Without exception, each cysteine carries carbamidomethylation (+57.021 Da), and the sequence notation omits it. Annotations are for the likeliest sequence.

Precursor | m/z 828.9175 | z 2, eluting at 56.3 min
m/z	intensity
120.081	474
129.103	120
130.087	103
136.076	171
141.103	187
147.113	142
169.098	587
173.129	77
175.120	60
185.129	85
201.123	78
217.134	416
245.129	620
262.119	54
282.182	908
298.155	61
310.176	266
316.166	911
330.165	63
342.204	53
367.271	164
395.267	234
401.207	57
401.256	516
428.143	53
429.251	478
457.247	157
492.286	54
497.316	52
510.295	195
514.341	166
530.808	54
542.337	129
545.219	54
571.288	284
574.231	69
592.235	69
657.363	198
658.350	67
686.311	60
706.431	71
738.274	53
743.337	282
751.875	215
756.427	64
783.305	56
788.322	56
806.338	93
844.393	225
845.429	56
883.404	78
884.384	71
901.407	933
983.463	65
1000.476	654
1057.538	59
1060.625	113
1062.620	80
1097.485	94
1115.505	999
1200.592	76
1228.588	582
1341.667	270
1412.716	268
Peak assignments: 120.081 F immonium, 129.103 y1-H2O+, 130.087 y1-NH3+, 136.076 Y immonium, 141.103 internal-PA-CO, 147.113 y1+, 169.098 internal-PA, 185.129 internal-AL, 217.134 a2+, 245.129 b2+, 262.119 internal-NF, 282.182 internal-PAL, 298.155 b3-H2O+, 310.176 y2+, 316.166 b3+, 342.204 internal-LID, 395.267 internal-PALI, 401.256 a4+, 429.251 b4+, 457.247 y3+, 510.295 internal-PALID, 514.341 a5+, 542.337 b5+, 571.288 y4+, 657.363 b6+, 686.311 y5+, 743.337 y6+, 756.427 b7+, 844.393 y7+, 883.404 y8-H2O+, 884.384 y8-NH3+, 901.407 y8+, 1000.476 y9+, 1097.485 y10-H2O+, 1115.505 y10+, 1200.592 b12+, 1228.588 y11+, 1341.667 y12+, 1412.716 y13+
First choice: FPALIDVGTGDNFYK, 99%
Modifications: none | Elemental formula: C78H113N17O23 | Precursor error: +0.6 ppm | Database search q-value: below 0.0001 | From protein: S-formylglutathione hydrolase (FUG_LOCUS103881, A0A4E9D4X9)

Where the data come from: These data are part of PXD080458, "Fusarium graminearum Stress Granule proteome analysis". The sample is from Fusarium graminearum. The sample: extract: stress granule-enriched fraction. Digested with trypsin. The data come from Q Exactive.